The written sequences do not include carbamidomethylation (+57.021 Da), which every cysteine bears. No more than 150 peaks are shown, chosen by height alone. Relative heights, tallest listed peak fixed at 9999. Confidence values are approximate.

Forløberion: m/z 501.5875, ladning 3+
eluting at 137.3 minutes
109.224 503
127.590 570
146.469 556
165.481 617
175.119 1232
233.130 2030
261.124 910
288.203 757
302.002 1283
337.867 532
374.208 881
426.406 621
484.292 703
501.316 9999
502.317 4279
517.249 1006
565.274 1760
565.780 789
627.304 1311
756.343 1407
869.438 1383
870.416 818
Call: M[+15.9949]LIPYIEHW[+31.9898]PR
Confidence in the match: 0.85
Other contenders: another sequence or form 0.15
Error: +1.3 ppm
Backbone bonds with an ion: 6 of 10
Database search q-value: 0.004
Protein match: Ubiquinone biosynthesis protein COQ9, mitochondrial (COQ9, O75208)
Protein's organism: Homo sapiens
Order not shown by the fragments: M1-L2, P4-Y5, H8-P10
Assignments: 233.130 -> a2, 565.274 -> y8^2, 756.343 -> y5, 869.438 -> y6, 627.304 -> y4, 175.119 -> y1, 261.124 -> b2, 374.208 -> b3, 565.780 -> y8^2+i

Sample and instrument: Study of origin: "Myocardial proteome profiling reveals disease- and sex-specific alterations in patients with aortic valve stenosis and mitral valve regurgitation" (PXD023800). The biological source of the sample is Homo sapiens. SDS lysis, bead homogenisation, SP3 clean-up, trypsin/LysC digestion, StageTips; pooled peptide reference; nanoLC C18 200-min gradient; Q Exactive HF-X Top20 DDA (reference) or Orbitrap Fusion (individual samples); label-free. Experimental condition: run type: pooled QC; method: Q Exactive HF-X, label-free data-dependent acquisition, unfractionated. Enzymatic digestion was performed using trypsin. MS/MS fragmentation: HCD.